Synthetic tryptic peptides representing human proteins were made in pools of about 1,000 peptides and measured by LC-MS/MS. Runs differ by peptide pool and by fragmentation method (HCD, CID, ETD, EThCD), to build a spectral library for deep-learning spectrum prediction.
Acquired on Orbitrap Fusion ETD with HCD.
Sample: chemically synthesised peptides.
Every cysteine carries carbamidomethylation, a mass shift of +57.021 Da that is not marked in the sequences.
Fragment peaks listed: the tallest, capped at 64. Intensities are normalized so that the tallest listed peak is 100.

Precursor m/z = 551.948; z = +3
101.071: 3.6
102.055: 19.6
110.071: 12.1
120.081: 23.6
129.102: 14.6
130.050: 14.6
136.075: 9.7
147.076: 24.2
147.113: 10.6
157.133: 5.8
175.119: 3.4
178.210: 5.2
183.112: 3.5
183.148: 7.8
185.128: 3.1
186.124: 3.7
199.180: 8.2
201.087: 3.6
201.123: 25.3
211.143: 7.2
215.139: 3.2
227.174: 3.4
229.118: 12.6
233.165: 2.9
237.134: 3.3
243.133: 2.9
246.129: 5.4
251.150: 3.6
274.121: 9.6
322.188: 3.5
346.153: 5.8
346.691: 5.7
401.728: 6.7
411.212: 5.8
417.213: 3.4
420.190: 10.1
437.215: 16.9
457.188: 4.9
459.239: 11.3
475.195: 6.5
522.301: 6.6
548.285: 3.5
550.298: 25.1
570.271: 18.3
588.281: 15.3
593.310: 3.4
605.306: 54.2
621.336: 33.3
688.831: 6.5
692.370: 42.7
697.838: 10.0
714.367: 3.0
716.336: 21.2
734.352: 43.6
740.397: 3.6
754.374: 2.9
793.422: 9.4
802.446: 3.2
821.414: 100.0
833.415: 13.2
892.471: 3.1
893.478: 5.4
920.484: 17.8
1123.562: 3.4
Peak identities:
y1	147.076
y3	420.190
y4	548.285
y5	605.306
y6	734.352
y7	833.415
y7^2	417.213
b2	229.118
b4	437.215
b5	550.298
b6	621.336
b7	692.370
b7^2	346.691
b8	821.414
b8^2	411.212
b9	920.484
b13^2	697.838
b14^2	754.374
y1-17	130.050
y2-17	243.133
y5-17	588.281
y6-18	716.336
b13-18^2	688.831
a2	201.123
a5	522.301
a8	793.422
int LA-28	157.133
int LA	185.128
int GK	186.124
int AE	201.087
int CL-28	246.129
int HL	251.150
int CL	274.121
int LAH	322.188
int GKC	346.153
int GKCL	459.239
int EGKC	475.195
imm(Q)	101.071
imm(E)	102.055
imm(H)	110.071
Peptide candidates: {"DLAHLAAEVEGKCLQ": 0.99}
Formula: C70H116N20O24S | Calculated monoisotopic mass: 1652.8192 Da | Bond coverage: 12 of 14 | Measured neutral mass: 1652.822 Da | Stretches of unproven order: D1-L2, A3-H4